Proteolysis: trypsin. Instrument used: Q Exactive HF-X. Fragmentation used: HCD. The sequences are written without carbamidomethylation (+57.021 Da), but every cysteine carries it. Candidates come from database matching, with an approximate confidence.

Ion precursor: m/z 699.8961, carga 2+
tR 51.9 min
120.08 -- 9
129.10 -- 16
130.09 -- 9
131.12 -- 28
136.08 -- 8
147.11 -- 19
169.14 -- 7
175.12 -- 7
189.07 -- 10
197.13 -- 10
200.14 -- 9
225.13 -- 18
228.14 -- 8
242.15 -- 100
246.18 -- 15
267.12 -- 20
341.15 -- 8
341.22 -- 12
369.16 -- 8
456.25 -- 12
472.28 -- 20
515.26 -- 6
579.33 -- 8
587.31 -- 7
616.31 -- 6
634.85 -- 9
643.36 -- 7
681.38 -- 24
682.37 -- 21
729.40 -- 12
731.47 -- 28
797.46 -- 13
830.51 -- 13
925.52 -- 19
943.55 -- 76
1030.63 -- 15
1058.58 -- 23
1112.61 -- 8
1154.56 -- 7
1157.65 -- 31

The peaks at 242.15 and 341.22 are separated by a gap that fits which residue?
Spacing 99.07 -> valine (V), residue mass 99.07.

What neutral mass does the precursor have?
Multiplying (m/z − 1.00728) by 2 gives a neutral mass of 1397.778 Da.

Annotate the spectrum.
imm. F: 120.08
y1-H2O: 129.10
y1-NH3: 130.09
y1: 147.11
QV-CO internal: 200.14
b2-NH3: 225.13
QV internal: 228.14
b2: 242.15
b3: 341.22
b4: 456.25
y8²⁺: 472.28
y10²⁺: 579.33
y11-NH3²⁺: 634.85
y11²⁺: 643.36
y6: 731.47
y8: 943.55
y9: 1058.58
y10: 1157.65

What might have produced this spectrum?
- LQVDPDFRAPLK (confidence 0.99)

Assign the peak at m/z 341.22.
You are looking at b3 at m/z 341.22, which corresponds to the first 3 residues (LQV), charge 1+.

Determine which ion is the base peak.
The signal at m/z 242.15 is annotated b2: the first 2 residues (LQ), charge 1+.

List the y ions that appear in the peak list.
y1, y6, y8, y9, y10 and y11.

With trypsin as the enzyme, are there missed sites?
Missed cleavage count: 1; located after R8.